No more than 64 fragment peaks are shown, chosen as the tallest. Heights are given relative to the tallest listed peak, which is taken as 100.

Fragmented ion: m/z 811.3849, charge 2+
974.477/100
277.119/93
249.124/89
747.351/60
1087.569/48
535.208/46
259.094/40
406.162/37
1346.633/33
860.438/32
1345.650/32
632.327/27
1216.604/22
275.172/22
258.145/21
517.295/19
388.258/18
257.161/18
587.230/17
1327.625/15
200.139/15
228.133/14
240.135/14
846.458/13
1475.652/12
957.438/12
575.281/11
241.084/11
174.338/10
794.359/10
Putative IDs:
  FEEEINIDDEIQK: 99%
Mods: none; Chemical formula: C70H108N16O28; Calculated monoisotopic mass: 1620.7519 Da; Mass error: +2.1 ppm; Bond coverage: 11 of 12; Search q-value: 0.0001; Measured neutral mass: 1620.755 Da
Identified fragments:
y8 974.477
b2 277.119
a2 249.124
y6 747.351
y9 1087.569
b4 535.208
EE internal 259.094
b3 406.162
y7 860.438
y11 1345.650
y5 632.327
y10 1216.604
y2 275.172
y2-NH3 258.145
y4 517.295
y3 388.258
y2-H2O 257.161
y11-H2O 1327.625
IN-CO internal 200.139
IN internal 228.133
b12 1475.652
EE-H2O internal 241.084

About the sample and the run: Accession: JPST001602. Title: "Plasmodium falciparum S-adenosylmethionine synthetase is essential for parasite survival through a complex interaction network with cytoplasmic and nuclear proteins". The sample: organism: Plasmodium falciparum; strain: NF54; extract: streptavidin pull-down of biotinylated proteins; method: nanoLC-MS/MS Orbitrap Exploris 480 DDA positive mode. The sample was digested using trypsin. The spectra were recorded with HCD fragmentation.